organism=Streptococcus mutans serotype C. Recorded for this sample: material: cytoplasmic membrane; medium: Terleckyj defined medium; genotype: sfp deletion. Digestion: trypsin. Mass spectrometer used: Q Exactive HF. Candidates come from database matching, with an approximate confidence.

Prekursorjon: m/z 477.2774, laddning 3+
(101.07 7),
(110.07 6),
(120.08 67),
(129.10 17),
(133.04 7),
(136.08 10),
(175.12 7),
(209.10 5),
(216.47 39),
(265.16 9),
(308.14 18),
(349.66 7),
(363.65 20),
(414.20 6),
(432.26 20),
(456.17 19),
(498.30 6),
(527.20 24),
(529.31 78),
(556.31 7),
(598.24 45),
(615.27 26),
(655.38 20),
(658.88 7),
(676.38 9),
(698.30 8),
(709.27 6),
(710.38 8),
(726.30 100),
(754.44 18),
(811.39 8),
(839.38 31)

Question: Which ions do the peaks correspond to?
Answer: 175.12 (y1 +R) | 432.26 (y4 +GVT) | 529.31 (y5 +P) | 265.16 (y5++) | 676.38 (y6 +F) | 556.31 (b5) | 655.38 (b6 +V) | 754.44 (b7 +V) | 414.20 (int(GQEV)) | 101.07 (immonium Q) | 120.08 (immonium F)

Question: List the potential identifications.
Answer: KLGQEVVFPGVTR (confident, 99%)

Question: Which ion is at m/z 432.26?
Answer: The peak at m/z 432.26 is y4: the last 4 residues (GVTR), charge 1+.

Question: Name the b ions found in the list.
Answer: b5, b6 and b7.

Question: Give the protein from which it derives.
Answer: Phosphoglycerate kinase (pgk, A0AAX1K193), residues 84 to 96.